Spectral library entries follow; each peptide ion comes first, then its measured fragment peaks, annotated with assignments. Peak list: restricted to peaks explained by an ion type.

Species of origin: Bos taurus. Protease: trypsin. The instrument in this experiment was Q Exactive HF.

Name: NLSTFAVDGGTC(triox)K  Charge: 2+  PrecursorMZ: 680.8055
120.081 132 immonium F
129.102 186 y1-H2O
147.113 126 y1
200.139 999 a2
211.109 40 b2-NH3
228.134 405 b2
297.157 68 b3-H2O
298.107 149 y2
315.165 69 b3
399.153 117 y3
456.173 90 y4
495.188 58 y5-H2O
513.198 360 y5
610.210 166 y6-H2O
628.225 424 y6
671.811 76 p-H2O++
709.282 55 y7-H2O
727.295 105 y7
798.328 193 y8
945.388 62 y9
1046.454 54 y10
Match confidence: probable

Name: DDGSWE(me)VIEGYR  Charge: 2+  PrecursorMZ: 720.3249
102.055 120 immonium E
136.076 346 immonium Y
159.091 407 immonium W
175.119 361 y1
203.066 101 a2
215.139 92 int E(me)V-CO
231.060 320 b2
243.133 124 int E(me)V
288.083 276 b3
347.119 81 a4
357.103 216 b4-H2O
375.113 177 b4
395.204 440 y3
524.249 448 y4
543.180 170 b5-H2O
637.328 787 y5
686.232 76 b6-H2O
736.397 927 y6
879.454 999 y7
1065.535 460 y8
1152.574 77 y9
Match confidence: probable